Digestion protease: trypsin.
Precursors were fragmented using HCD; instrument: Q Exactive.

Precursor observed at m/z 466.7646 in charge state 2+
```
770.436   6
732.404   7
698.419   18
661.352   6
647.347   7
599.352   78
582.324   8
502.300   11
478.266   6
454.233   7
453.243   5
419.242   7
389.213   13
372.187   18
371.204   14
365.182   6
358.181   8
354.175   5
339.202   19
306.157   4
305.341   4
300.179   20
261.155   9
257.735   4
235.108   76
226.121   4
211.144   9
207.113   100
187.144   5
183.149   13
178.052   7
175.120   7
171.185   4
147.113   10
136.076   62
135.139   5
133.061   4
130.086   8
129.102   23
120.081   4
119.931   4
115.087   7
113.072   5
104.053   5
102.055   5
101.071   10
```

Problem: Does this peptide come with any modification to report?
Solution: No reportable modification.

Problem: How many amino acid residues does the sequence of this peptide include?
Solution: 8 residues in total.

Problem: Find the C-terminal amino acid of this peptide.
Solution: K (lysine).

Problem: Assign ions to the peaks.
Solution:
101.071 imm(Q)
129.102 y1-H2O
130.086 y1-NH3
136.076 imm(Y)
147.113 y1
183.149 PI-CO internal
207.113 a2
211.144 PI internal
235.108 b2
261.155 y2
300.179 y5^2
339.202 PIQ internal
371.204 y3-H2O
372.187 y3-NH3
389.213 y3
453.243 PIQN internal
502.300 y4
582.324 y5-NH3
599.352 y5
698.419 y6

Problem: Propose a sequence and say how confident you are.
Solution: AYVPIQNK
ID confidence: confident

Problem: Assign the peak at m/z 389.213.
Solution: Ion: y3. m/z: 389.213. Corresponds to the last 3 residues (QNK), charge 1+.